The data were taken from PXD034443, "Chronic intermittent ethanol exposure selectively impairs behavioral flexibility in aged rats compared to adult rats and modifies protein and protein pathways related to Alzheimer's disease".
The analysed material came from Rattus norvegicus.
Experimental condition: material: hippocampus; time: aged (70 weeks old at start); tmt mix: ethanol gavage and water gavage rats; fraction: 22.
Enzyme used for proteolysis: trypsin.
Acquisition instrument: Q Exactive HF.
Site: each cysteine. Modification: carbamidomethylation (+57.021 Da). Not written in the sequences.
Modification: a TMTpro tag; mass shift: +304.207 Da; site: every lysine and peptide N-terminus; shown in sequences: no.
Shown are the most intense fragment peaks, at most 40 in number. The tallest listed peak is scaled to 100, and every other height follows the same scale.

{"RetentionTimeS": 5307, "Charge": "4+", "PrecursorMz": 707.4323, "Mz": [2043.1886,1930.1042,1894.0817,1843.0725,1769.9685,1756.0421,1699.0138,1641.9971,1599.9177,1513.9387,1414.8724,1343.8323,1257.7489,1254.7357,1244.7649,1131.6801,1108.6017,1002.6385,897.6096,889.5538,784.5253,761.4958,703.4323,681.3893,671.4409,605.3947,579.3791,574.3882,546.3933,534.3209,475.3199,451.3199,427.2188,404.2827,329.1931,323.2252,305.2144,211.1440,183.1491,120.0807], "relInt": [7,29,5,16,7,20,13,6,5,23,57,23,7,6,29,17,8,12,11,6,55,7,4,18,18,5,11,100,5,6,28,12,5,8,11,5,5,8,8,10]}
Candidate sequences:
1) VAVPLLSSGGQVAVLELQKPGR - 99%
Mods: only the fixed ones
Bond coverage: 19 of 21
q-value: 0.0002
Neutral mass: 2825.700 Da
Order taken from the database: P20-R22
Ions assigned: int PL-CO = 183.1491, int PL = 211.1440, cleaved tag = 305.2144, y3 = 329.1931, b1 = 404.2827, b2 = 475.3199, a3 = 546.3933, b3 = 574.3882, b4 = 671.4409, y4 = 761.4958, b5 = 784.5253, y5 = 889.5538, b6 = 897.6096, y6 = 1002.6385, y7 = 1131.6801, y8 = 1244.7649, y9 = 1343.8323, y10 = 1414.8724, y11 = 1513.9387, y12 = 1641.9971, y13 = 1699.0138, y14 = 1756.0421, y15 = 1843.0725, y16 = 1930.1042, y17 = 2043.1886